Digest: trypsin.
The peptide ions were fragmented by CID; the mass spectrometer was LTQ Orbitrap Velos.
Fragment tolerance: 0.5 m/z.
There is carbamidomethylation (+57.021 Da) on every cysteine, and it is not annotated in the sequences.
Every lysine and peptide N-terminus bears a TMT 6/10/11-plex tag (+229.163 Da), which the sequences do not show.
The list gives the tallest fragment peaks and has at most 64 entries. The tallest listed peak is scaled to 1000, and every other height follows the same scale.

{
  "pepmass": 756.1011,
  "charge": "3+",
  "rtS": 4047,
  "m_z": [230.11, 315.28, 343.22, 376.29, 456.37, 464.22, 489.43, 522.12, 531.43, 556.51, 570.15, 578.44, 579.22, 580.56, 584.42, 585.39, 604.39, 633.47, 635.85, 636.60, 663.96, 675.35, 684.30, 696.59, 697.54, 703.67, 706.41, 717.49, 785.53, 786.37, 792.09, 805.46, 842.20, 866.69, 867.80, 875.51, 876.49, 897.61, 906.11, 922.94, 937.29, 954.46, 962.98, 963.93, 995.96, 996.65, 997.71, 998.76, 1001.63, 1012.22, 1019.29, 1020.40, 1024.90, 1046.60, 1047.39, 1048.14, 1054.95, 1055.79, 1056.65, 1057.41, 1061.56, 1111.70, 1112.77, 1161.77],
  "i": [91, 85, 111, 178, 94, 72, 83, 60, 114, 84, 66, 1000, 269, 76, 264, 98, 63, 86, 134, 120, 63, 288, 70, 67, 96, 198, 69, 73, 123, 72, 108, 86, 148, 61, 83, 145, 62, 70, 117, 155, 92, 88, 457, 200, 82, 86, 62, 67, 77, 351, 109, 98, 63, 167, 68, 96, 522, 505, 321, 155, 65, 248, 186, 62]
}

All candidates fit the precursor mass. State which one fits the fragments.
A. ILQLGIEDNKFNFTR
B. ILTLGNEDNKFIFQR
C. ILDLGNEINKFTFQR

A

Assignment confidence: firm
Fragment assignments:
| m/z | ion |
|---|---|
| 315.28 | a1 |
| 343.22 | b1 |
| 456.37 | b2 |
| 556.51 | b8++ or a3 |
| 578.44 | y7++ |
| 584.42 | b3 |
| 585.39 | b3 iso1 |
| 635.85 | y8++ |
| 684.30 | y5 |
| 697.54 | b4 |
| 785.53 | y11++ |
| 792.09 | b10++ |
| 842.20 | y12++ |
| 867.80 | b6 |
| 906.11 | y13++ |
| 922.94 | b12++ |
| 962.98 | y14++ |
| 995.96 | b13++ |
| 996.65 | b7 |
| 997.71 | b7 iso1 |
| 1046.60 | b14++ |
| 1111.70 | b8 |
| 1112.77 | b8 iso1 |